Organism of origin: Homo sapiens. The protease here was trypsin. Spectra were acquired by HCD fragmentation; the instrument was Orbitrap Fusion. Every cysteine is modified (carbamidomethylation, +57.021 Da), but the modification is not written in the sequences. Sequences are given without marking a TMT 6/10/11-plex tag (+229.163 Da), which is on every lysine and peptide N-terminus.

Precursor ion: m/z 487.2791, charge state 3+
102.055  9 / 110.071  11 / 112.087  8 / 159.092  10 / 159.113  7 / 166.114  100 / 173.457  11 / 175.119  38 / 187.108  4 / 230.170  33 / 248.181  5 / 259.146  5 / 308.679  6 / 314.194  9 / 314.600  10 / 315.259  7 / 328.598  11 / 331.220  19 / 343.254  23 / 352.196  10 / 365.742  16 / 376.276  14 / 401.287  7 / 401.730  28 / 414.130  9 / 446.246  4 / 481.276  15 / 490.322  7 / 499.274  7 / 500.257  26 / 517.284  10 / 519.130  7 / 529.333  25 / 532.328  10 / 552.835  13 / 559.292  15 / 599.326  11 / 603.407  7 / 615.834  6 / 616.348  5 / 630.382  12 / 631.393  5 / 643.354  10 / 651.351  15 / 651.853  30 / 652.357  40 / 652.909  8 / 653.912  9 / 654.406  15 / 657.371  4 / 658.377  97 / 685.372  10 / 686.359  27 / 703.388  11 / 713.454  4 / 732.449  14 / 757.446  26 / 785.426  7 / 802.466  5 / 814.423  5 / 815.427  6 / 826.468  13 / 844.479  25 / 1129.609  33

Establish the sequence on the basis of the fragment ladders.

The precursor ion (m/z 487.2791, charge 3+) has a neutral mass of 1458.815 Da.

y series read C-terminus first; origin at water plus a proton (19.018):
y1 175.119: +156.101 = R
y2 331.220: +156.101 = R
y3 446.246: +115.026 = D
y4 517.284: +71.038 = A
y5 616.348: +99.064 = V
y6 703.388: +87.040 = S
The last y ion falls 756.43 short of MH+, which corresponds to an unresolved gap

b ions, from the N-terminus, starting at a proton (1.007):
b1 343.254: +342.247 = L/I with the terminal +229.16
b2 529.333: +186.079 = W
b3 658.377: +129.044 = E
b4 757.446: +99.069 = V
b5 844.479: +87.033 = S
b? 1129.609: +285.130 = possibly E + R, or V + W (order not shown)
Final b -> MH+ less water: 312.20 = tentatively R + R

Match = LWEVSVADRR, mass (calc.) = 1458.815 Da. Telling L from I takes more than these masses.

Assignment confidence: 0.99
Marked peaks: y2++ = 166.114, b3+ = 658.377, y1+ = 175.119, b8+ = 1129.609, whole tag = 230.170, y7++ = 401.730, y6-NH3+ = 686.359, y4-NH3+ = 500.257, b4+ = 757.446, b2+ = 529.333, b5+ = 844.479, b1+ = 343.254, y2+ = 331.220, prec-H2O+++ = 481.276, y9++ = 559.292, b5-H2O+ = 826.468, a3+ = 630.382, y5-NH3+ = 599.326, y6+ = 703.388, b9++ = 643.354, y6++ = 352.196, y6-H2O+ = 685.372, y4+ = 517.284, imm(W) = 159.092, imm(E) = 102.055, y2-NH3+ = 314.194, imm(R-NH3) = 112.087, y7-NH3+ = 785.426, int. VS-CO = 159.113, y4-H2O+ = 499.274, a1+ = 315.259, y5++ = 308.679, y4++ = 259.146, y5+ = 616.348, int. VS = 187.108, y3+ = 446.246